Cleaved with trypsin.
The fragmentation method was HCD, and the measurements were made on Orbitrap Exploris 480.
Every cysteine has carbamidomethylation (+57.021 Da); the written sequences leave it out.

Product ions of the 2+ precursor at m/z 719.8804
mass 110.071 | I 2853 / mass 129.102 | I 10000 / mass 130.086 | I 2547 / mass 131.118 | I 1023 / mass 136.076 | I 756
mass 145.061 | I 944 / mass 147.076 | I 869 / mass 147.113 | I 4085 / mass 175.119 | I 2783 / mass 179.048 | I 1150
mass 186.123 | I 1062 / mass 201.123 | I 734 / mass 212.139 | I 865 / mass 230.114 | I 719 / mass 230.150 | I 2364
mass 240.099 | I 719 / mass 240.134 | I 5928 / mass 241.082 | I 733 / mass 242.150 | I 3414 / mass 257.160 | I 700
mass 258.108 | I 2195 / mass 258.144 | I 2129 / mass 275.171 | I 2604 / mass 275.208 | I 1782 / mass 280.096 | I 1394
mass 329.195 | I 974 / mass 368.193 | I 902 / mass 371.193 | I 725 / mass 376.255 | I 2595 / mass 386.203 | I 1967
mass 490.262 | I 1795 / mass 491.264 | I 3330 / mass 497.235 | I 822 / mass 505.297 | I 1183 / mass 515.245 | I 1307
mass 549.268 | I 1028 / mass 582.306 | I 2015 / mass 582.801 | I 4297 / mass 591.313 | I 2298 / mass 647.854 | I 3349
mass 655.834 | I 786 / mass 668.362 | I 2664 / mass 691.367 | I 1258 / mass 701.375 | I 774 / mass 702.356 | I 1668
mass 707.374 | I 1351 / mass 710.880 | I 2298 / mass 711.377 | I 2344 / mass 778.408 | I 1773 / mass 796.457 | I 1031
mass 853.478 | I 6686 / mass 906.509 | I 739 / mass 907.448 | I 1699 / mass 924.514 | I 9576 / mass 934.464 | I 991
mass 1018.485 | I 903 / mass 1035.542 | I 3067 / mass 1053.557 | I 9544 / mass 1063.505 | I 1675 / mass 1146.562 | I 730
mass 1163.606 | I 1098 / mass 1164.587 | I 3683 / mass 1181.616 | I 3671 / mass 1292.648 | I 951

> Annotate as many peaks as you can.
y1 +K 147.113, y2 +K 275.208, y3 +T 376.255, y4 +E 505.297, y5 +Y 668.362, y6 +K 796.457, y7 +G 853.478, y8 +A 924.514, y9 +E 1053.557, y10 +Q 1181.616, y10^2 591.313, y11^2 +L 647.854, y12^2 +S 691.367, b2 +GS 145.061, b3 +L 258.144, b4 +Q 386.203, b5 +E 515.245, b9 934.464, b10 +E 1063.505, b12 +TK 1292.648, y1-18 129.102, y1-17 130.086, y8-18 906.509, y9-18 1035.542, y10-18 1163.606, y10-17 1164.587, y10-18^2 582.306, y10-17^2 582.801, b3-18 240.134, b4-18 368.193, b5-18 497.235, a3 230.150, precursor-18^2 710.880, internal-GK 186.123, internal-SL 201.123, internal-QE-28 230.114, internal-QE-18 240.099, internal-LQ 242.150, internal-AGK 257.160, internal-QE 258.108, internal-LQE 371.193, imm. Y 136.076, precursor-18^2+i 711.377

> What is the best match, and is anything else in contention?
GSLQEAGKYETKK
Posterior probability: 99%